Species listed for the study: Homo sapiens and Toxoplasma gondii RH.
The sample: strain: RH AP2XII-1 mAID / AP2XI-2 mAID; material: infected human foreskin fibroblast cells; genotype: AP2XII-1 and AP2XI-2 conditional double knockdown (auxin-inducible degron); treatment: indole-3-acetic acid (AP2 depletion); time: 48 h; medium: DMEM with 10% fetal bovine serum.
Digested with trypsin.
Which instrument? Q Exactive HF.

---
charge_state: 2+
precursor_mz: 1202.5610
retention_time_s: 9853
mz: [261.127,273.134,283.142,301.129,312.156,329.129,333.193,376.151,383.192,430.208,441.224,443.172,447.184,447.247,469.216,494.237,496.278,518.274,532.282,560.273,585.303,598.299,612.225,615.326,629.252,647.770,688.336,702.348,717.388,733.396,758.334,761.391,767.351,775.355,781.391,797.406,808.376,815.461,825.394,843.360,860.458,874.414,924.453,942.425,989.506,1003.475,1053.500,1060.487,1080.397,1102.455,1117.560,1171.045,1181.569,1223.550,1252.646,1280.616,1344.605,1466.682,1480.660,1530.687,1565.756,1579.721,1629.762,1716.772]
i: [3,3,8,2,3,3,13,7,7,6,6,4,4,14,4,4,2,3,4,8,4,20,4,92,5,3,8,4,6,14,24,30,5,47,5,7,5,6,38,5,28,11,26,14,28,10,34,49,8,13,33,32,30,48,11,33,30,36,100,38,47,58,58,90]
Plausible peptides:
* M[Oxidation]LDALQHVEQYGEVC[Carbamidomethyl]PANWK	almost certain, 99%
Calculated mass: 2403.0988 Da | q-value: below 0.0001 | Source protein: Peroxiredoxin (BN1205_006520, A0A0F7V741) | Organism: Toxoplasma gondii | Precursor neutral mass: 2403.107 Da | Residues the ladder does not order: M1-L2, A17-N18, W19-K20
Annotated peaks: 261.127 is b2; 273.134 is int(NW-CO); 283.142 is int(PAN); 301.129 is int(NW); 312.156 is b3-CH4SO; 329.129 is int(C[Carbamidomethyl]PA); 333.193 is y2; 376.151 is b3; 383.192 is b4-CH4SO; 430.208 is y3-NH3; 443.172 is int(C[Carbamidomethyl]PAN); 447.184 is b4; 469.216 is int(PANW); 494.237 is int(QHVE); 496.278 is b5-CH4SO; 518.274 is y4; 532.282 is a5; 560.273 is b5; 598.299 is y5-NH3; 615.326 is y5; 688.336 is b6; 758.334 is y6-NH3; 761.391 is b7-CH4SO; 775.355 is y6; 808.376 is b7-NH3; 825.394 is b7; 860.458 is b8-CH4SO; 874.414 is y7; 924.453 is b8; 989.506 is b9-CH4SO; 1003.475 is y8; 1053.500 is b9; 1060.487 is y9; 1117.560 is b10-CH4SO; 1181.569 is b10; 1223.550 is y10; 1344.605 is b11; 1466.682 is b13-CH4SO; 1480.660 is y12; 1530.687 is b13; 1565.756 is b14-CH4SO; 1579.721 is y13; 1629.762 is b14; 1716.772 is y14